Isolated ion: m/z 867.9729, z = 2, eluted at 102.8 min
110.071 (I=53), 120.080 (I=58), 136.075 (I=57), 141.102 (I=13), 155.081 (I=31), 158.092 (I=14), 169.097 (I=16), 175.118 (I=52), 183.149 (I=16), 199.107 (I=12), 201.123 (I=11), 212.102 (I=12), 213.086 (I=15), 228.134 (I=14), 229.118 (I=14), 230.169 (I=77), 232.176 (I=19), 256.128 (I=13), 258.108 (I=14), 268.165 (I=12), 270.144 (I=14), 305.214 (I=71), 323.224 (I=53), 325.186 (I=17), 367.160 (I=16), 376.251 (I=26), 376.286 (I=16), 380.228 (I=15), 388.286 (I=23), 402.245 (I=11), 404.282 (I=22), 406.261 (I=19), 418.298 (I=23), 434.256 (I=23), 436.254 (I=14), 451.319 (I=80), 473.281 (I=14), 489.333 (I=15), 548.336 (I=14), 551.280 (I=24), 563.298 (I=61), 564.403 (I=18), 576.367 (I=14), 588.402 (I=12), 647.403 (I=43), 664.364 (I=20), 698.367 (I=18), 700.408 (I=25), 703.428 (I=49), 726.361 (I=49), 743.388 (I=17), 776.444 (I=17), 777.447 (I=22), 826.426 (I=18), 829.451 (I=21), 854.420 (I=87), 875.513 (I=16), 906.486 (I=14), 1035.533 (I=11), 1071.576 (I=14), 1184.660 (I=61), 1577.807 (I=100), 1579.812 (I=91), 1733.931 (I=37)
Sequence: [TMTpro]-MDLLEEQVAGAVR - confident
Modifications: a TMTpro tag on the N-terminus
Molecular formula: C68[13C]7H128N18[15N]2O24S
Cleavages seen: 9 of 12
Protein match: EMILIN-1 (Emilin1, Q99K41)
Order taken from the database: Q7-V8, G10-V12
Annotated peaks:
110.071 (I=53) <unknown>, 120.080 (I=58) <unknown>, 136.075 (I=57) <unknown>, 141.102 (I=13) <unknown>, 155.081 (I=31) <unknown>, 158.092 (I=14) <y(1)-17>, 169.097 (I=16) <unknown>, 175.118 (I=52) <y(1)>, 183.149 (I=16) <unknown>, 199.107 (I=12) <unknown>, 201.123 (I=11) <unknown>, 212.102 (I=12) <unknown>, 213.086 (I=15) <unknown>, 228.134 (I=14) <unknown>, 229.118 (I=14) <unknown>, 230.169 (I=77) <unknown>, 232.176 (I=19) <unknown>, 256.128 (I=13) <unknown>, 258.108 (I=14) <unknown>, 268.165 (I=12) <unknown>, 270.144 (I=14) <unknown>, 305.214 (I=71) <whole tag>, 323.224 (I=53) <unknown>, 325.186 (I=17) <unknown>, 367.160 (I=16) <unknown>, 376.251 (I=26) <unknown>, 376.286 (I=16) <unknown>, 380.228 (I=15) <unknown>, 388.286 (I=23) <unknown>, 402.245 (I=11) <y(4)>, 404.282 (I=22) <unknown>, 406.261 (I=19) <unknown>, 418.298 (I=23) <unknown>, 434.256 (I=23) <unknown>, 436.254 (I=14) <b(1)>, 451.319 (I=80) <unknown>, 473.281 (I=14) <y(5)>, 489.333 (I=15) <unknown>, 548.336 (I=14) <unknown>, 551.280 (I=24) <b(2)>, 563.298 (I=61) <unknown>, 564.403 (I=18) <unknown>, 576.367 (I=14) <unknown>, 588.402 (I=12) <unknown>, 647.403 (I=43) <unknown>, 664.364 (I=20) <b(3)>, 698.367 (I=18) <unknown>, 700.408 (I=25) <y(7)>, 703.428 (I=49) <unknown>, 726.361 (I=49) <unknown>, 743.388 (I=17) <unknown>, 776.444 (I=17) <unknown>, 777.447 (I=22) <b(4)>, 826.426 (I=18) <unknown>, 829.451 (I=21) <y(8)>, 854.420 (I=87) <unknown>, 875.513 (I=16) <unknown>, 906.486 (I=14) <b(5)>, 1035.533 (I=11) <b(6)>, 1071.576 (I=14) <y(10)>, 1184.660 (I=61) <y(11)>, 1577.807 (I=100) <unknown>, 1579.812 (I=91) <unknown>, 1733.931 (I=37) <unknown>

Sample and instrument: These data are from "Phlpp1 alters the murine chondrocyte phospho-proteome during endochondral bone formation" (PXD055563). Taxon: Mus musculus. Experimental condition: material: chondrocytes; extract: total protein (unenriched); fraction: 12. Proteins were subjected to digestion with trypsin. Acquisition was done on Orbitrap Fusion Lumos.